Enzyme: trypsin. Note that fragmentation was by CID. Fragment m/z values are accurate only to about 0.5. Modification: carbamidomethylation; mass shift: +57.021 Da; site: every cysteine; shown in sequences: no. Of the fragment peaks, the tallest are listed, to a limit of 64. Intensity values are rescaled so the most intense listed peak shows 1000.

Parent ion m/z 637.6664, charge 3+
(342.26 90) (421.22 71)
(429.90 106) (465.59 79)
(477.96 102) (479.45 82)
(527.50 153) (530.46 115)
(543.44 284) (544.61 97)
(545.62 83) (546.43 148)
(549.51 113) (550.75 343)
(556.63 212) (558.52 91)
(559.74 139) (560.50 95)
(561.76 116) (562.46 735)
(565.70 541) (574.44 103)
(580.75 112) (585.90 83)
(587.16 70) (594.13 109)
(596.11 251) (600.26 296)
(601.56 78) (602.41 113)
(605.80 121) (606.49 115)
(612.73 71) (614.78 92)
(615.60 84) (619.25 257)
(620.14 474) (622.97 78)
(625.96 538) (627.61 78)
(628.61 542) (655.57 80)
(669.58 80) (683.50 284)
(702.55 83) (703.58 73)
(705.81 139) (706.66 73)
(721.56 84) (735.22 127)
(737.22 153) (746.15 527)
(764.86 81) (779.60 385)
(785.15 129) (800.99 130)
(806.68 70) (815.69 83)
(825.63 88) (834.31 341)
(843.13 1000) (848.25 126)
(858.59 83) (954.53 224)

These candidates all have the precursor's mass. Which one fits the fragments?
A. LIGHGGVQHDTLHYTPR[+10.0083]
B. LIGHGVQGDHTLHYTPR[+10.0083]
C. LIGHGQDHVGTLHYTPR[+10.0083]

(C)

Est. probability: 0.99
Peak assignments: 843.13 is y15 2+; 562.46 is y15 3+; 746.15 is y13 2+; 683.50 is y5 or b13 2+; 596.11 is y10 2+; 954.53 is y8; 527.50 is y9 2+; 546.43 is y4; 606.49 is b6; 429.90 is b8 2+; 477.96 is y8 2+; 558.52 is b11 2+; 721.56 is b7; 815.69 is b15 2+; 858.59 is b8; 479.45 is b9 2+; 587.16 is y10-H2O 2+